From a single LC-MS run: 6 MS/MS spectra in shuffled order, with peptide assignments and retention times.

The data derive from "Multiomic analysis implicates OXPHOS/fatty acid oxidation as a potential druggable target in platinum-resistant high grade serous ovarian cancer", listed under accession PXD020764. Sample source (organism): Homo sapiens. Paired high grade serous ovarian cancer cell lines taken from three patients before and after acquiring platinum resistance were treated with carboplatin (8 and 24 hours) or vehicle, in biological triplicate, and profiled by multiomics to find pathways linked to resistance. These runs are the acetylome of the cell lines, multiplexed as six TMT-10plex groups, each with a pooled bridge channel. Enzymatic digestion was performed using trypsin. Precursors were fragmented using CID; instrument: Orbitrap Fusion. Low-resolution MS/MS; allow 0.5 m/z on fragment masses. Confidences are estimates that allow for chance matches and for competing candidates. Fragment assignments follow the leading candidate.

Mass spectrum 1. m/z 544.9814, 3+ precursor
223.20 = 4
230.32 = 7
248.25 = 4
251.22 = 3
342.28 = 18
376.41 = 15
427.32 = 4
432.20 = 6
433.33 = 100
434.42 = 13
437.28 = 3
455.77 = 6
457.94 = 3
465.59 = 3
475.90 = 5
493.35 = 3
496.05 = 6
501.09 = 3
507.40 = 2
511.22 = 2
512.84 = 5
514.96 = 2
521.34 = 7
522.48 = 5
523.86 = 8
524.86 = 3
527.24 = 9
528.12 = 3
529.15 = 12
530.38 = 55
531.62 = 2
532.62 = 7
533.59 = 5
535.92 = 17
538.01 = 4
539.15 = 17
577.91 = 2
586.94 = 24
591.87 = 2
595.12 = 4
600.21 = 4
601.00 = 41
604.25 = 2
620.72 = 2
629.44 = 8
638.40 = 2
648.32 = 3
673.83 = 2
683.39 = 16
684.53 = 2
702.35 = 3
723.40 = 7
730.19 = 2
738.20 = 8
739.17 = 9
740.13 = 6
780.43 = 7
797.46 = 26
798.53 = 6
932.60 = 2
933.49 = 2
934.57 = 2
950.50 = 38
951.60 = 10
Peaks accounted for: y1 +K[TMT6plex] 376.41, y2 +G 433.33, y4 +HI 683.39, y4 2+ 342.28, y5 2+ +K[Acetyl] 427.32, y6 2+ +G 455.77, b4 723.40, b5 +G 780.43, b6 +K[Acetyl] 950.50, b6 2+ 475.90, b8 2+ +HI 601.00, b9 2+ +G 629.44, b6-H2O 932.60, precursor-H2O 3+ 539.15, y2 iso1 434.42, y4 iso1 684.53, b6 iso1 951.60
Sequence: [TMT6plex]-YMAQGK[Acetyl]HIGK[TMT6plex] (prob. 0.99)
tR = 39.0 min

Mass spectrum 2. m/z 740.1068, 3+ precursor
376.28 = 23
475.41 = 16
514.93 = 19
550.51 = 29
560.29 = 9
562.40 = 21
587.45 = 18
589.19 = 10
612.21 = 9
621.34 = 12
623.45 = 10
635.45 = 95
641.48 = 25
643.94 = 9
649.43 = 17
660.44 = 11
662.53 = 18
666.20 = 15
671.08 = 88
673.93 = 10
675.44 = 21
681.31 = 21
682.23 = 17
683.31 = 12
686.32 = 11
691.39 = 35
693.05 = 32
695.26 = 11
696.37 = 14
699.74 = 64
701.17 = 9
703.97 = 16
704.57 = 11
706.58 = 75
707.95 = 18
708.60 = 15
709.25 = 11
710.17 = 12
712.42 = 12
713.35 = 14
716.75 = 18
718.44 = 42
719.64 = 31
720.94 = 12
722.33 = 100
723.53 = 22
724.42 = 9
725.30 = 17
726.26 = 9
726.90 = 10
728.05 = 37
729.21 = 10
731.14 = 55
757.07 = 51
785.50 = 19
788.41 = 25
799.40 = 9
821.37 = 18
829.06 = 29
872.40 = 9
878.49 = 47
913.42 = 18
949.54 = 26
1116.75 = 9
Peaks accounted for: y1 +K[TMT6plex] 376.28, y2 +V 475.41, y3 +S 562.40, y4 +S 649.43, y5 +G 706.58, y6 +D 821.37, y7 +G 878.49, y8 +A 949.54, y9 2+ +K[Acetyl] 560.29, b1 +[TMT6plex]-K[TMT6plex] 587.45, b6 2+ 514.93, b7 2+ +A 550.51, b8 2+ +K[Acetyl] 635.45, b9 2+ +A 671.08, b10 2+ +G 699.74, b11 2+ +D 757.07, b12 2+ +G 785.50, b13 2+ +S 829.06
Sequence: [TMT6plex]-K[TMT6plex]PAATTAK[Acetyl]AGDGSSVK[TMT6plex] (prob. 0.99)
tR = 32.7 min

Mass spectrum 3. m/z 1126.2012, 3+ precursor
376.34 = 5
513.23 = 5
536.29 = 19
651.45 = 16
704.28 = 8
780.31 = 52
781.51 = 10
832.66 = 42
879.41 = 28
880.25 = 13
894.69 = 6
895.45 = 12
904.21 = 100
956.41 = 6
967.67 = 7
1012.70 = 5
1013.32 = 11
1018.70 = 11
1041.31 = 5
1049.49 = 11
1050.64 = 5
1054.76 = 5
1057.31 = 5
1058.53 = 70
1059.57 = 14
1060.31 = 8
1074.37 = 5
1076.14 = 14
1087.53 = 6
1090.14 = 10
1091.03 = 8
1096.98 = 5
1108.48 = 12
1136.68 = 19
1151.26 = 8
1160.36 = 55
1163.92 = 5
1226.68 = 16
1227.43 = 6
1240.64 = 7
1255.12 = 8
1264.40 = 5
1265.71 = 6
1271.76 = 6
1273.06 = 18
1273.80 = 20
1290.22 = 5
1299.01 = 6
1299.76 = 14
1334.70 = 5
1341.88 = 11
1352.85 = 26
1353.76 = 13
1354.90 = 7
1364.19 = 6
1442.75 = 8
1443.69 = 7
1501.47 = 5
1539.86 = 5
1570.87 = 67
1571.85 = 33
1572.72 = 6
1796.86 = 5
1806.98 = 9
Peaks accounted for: y1 +K[TMT6plex] 376.34, y2 +C[Carbamidomethyl] 536.29, y3 +D 651.45, y4 +E 780.31, y5 +V 879.41, y6 +K[Acetyl] 1049.49, y7 +S 1136.68, y8 +E 1265.71, y9 +S 1352.85, y13 1806.98, y13 2+ 904.21, y15 2+ +TQ 1018.70, y16 2+ +D 1076.14, y18 2+ +PA 1160.36, y20 2+ +PE 1273.06, b4 704.28, b5 +Q 832.66, b7 +PE 1058.53, b9 +PA 1226.68, b10 +D 1341.88, b11 +T 1442.75, b12 +Q 1570.87, b14 +PE 1796.86, b15 2+ +D 956.41, b16 2+ +I 1013.32, b24 2+ 1501.47, y9-H2O 1334.70, y18-H2O 2+ 1151.26, y20-H2O 2+ 1264.40, b20-H2O 2+ 1240.64, b21-H2O 2+ 1290.22, y5 iso1 880.25, y6 iso1 1050.64, b7 iso1 1059.57, y9 iso1 1353.76, b11 iso1 1443.69, b12 iso1 1571.85
Sequence: [TMT6plex]-MEVDQPEPADTQPEDISESK[Acetyl]VEDC[Carbamidomethyl]K[TMT6plex] (prob. 0.99)
tR = 72.6 min

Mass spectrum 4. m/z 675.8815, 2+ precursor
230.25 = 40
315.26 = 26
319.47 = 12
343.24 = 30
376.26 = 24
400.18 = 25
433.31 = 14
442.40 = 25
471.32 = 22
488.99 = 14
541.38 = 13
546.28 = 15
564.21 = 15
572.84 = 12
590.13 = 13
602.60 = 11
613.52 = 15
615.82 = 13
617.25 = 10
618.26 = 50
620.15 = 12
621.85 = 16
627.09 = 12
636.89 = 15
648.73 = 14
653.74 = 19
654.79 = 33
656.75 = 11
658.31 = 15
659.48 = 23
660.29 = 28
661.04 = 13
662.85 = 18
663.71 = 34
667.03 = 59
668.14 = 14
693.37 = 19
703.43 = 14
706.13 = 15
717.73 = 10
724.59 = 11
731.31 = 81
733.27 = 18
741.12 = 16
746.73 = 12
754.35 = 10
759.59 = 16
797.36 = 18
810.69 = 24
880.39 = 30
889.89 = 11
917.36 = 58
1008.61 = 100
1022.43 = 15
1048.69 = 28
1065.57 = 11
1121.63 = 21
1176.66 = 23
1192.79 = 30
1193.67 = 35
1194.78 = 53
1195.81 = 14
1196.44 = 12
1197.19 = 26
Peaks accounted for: y4 620.15, y5 +L 733.27, y6 +F 880.39, y8 +GA 1008.61, b1 +[TMT6plex]-L 343.24, b2 +G 400.18, b3 +A 471.32, b4 +F 618.26, b5 +L 731.31, b6 +W 917.36, b7 +M 1048.69, b8 +Q 1176.66, a1 315.26, precursor-H2O 2+ 667.03
Sequence: [TMT6plex]-LGAFLWMQR (prob. 0.99)
tR = 111.3 min

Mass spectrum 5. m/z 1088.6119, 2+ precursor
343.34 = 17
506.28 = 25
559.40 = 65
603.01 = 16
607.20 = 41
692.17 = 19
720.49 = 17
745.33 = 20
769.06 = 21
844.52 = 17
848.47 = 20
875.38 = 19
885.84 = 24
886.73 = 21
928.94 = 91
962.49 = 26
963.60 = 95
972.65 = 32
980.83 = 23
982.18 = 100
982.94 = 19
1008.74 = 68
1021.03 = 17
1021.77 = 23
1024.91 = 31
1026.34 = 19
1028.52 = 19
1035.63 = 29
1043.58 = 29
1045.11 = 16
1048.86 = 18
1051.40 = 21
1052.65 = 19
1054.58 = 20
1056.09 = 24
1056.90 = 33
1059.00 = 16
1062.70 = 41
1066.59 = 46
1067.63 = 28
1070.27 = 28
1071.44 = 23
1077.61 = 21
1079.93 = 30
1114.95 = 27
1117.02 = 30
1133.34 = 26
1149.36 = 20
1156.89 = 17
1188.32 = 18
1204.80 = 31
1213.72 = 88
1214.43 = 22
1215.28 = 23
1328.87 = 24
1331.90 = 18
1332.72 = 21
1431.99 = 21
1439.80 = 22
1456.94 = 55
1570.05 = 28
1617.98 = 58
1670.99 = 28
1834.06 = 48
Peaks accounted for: y5 559.40, y8 +VAD 844.52, y9 +Q 972.65, y10 +A 1043.58, y11 +K[Acetyl] 1213.72, y12 +D 1328.87, y13 +Q 1456.94, y14 +L 1570.05, y15 +T 1670.99, y16 +Y 1834.06, b1 +[TMT6plex]-L 343.34, b2 +Y 506.28, b4 +TL 720.49, b5 +Q 848.47, b6 +D 963.60, b8 +K[Acetyl]A 1204.80, b8 2+ 603.01, b9 +Q 1332.72, b10 +V 1431.99, b12 +AD 1617.98, y13-NH3 1439.80, precursor-H2O 2+ 1079.93
Sequence: [TMT6plex]-LYTLQDK[Acetyl]AQVADVVVSR (prob. 0.99)
tR = 108.1 min

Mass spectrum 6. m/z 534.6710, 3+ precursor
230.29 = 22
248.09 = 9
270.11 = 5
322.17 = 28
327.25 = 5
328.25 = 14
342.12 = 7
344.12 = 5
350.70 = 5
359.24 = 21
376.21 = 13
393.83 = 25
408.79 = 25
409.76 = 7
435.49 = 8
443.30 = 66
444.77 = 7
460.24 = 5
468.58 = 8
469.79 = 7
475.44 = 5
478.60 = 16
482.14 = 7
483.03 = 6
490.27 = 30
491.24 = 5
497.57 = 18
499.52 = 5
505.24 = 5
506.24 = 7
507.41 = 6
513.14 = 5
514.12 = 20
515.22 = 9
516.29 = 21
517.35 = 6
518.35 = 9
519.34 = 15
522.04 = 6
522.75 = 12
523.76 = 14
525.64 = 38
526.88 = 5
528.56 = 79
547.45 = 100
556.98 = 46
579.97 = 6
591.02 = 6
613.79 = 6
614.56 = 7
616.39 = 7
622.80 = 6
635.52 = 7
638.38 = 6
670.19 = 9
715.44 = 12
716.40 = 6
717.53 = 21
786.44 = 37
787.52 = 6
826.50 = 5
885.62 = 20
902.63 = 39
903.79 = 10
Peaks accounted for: y1 +K[TMT6plex] 376.21, y2 +N 490.27, y3 +G 547.45, y4 +K[Acetyl] 717.53, y5 2+ +V 408.79, b4 616.39, b5 +V 715.44, b6 +A 786.44, b6 2+ 393.83, b7 +V 885.62, b7 2+ 443.30, b8 2+ +K[Acetyl] 528.56, b9 2+ +G 556.98, b8-H2O 2+ 519.34, y1-NH3 or y4 2+ 359.24, y2 iso1 491.24, b5 iso1 716.40, b6 iso1 787.52
Sequence: [TMT6plex]-SVVTVAVK[Acetyl]GNK[TMT6plex] (prob. 0.99)
tR = 58.4 min